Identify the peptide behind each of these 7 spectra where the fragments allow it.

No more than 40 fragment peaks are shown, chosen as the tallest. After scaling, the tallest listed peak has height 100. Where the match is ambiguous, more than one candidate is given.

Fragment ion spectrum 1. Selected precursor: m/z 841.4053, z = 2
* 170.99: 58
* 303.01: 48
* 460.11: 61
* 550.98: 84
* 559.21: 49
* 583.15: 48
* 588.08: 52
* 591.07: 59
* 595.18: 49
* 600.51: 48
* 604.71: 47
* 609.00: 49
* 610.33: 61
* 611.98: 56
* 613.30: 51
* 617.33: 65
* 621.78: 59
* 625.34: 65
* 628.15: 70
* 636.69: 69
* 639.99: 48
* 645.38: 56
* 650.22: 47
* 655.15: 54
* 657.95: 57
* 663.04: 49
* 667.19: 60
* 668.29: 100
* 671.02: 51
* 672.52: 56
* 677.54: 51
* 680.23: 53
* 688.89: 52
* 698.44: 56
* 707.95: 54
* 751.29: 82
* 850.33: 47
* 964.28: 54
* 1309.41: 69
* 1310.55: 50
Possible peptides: unidentified

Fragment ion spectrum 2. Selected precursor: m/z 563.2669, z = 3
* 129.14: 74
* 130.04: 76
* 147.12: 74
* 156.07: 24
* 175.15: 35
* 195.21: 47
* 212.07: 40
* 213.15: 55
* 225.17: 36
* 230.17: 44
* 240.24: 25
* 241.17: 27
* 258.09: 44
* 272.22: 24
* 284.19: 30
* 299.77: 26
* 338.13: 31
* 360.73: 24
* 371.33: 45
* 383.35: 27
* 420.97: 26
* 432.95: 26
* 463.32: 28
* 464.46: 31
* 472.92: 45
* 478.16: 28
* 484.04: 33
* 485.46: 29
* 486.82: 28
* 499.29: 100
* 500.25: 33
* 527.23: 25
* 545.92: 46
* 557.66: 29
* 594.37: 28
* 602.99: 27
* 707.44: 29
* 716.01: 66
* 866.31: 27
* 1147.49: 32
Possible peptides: no peptide assigned

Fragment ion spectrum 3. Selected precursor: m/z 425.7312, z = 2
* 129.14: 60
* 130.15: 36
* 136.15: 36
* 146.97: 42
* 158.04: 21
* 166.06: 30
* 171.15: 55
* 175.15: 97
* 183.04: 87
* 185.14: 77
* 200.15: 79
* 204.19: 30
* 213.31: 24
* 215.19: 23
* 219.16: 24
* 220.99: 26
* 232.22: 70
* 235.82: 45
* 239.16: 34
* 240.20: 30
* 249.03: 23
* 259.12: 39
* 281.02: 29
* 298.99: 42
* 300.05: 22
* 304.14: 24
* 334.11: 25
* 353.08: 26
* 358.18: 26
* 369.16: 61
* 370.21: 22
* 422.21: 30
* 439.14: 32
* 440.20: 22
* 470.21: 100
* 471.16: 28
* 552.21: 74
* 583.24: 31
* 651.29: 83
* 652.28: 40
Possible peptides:
#1 KAVLS[Phospho]PR: 70%
#2 GLKLPS[Phospho]R: 25%
What each peak is (best match):
* 175.15 = y1
* 439.14 = y3
* 552.21 = y4
* 651.29 = y5
* 200.15 = b2
* 158.04 = y1-NH3
* 183.04 = b2-NH3
* 652.28 = y5 isotope

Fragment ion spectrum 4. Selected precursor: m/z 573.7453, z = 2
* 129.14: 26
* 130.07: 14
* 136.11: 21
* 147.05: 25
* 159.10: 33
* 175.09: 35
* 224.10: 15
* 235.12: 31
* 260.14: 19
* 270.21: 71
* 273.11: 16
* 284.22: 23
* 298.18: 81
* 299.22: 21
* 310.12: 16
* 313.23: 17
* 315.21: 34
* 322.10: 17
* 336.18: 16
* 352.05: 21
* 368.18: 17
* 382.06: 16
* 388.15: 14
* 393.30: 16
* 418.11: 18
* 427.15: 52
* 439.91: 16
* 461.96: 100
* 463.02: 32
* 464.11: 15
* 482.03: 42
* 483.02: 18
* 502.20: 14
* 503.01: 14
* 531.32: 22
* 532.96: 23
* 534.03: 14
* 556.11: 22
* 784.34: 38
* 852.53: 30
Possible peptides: none found

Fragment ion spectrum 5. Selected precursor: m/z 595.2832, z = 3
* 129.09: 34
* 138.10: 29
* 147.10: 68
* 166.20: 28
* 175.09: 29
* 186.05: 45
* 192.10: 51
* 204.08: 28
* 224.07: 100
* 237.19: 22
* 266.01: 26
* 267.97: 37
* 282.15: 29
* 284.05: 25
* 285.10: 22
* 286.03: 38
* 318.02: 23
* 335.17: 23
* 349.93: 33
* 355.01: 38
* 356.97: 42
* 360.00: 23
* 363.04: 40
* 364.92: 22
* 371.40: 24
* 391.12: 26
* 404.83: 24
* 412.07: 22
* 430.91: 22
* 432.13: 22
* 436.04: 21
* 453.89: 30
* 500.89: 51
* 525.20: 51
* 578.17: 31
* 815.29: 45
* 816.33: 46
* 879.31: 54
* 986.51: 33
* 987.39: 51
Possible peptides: not identified

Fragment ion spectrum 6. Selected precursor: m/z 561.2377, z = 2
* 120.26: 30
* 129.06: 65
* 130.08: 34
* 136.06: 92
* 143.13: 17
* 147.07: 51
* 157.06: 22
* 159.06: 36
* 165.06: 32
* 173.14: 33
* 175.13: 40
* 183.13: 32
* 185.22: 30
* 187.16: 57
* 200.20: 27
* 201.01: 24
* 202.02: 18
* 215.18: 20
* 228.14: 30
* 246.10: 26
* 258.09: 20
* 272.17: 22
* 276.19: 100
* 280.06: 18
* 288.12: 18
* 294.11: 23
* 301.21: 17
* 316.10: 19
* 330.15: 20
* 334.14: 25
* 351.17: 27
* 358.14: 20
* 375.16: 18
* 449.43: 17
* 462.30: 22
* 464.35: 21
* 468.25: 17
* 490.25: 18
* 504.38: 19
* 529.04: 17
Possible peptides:
#1 QVM[Oxidation]EY[Phospho]VTR: 60%
#2 QVM[Oxidation]EYVT[Phospho]R: 40%
What each peak is (best match):
* 175.13 = y1
* 276.19 = y2
* 228.14 = b2
* 504.38 = b4
* 157.06 = y1-H2O
* 200.20 = a2
* 358.14 = b3-NH3 or y3-NH3
* 375.16 = b3 or y3

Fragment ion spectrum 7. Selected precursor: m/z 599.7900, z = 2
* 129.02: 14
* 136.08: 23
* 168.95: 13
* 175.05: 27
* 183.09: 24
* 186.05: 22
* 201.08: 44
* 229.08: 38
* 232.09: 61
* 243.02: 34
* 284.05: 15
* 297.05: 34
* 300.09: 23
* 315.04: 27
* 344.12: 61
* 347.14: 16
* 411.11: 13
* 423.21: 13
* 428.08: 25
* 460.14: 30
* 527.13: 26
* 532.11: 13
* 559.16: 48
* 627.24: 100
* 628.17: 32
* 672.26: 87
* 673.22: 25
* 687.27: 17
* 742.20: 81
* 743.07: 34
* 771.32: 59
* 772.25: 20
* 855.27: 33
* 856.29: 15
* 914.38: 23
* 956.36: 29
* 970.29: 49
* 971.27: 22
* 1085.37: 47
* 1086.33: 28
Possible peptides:
#1 ELTEVS[Phospho]LTAR: 98%
What each peak is:
* 175.05 = y1
* 347.14 = y3
* 460.14 = y4
* 627.24 = y5
* 855.27 = y7
* 428.08 = y7++
* 956.36 = y8
* 243.02 = b2
* 344.12 = b3
* 229.08 = y2-NH3
* 628.17 = y5 isotope
* 856.29 = y7 isotope

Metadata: The sample was prepared from Mus musculus. Note that the instrument was Orbitrap Fusion Lumos. Fragment masses are of low resolution, good to about 0.5 m/z.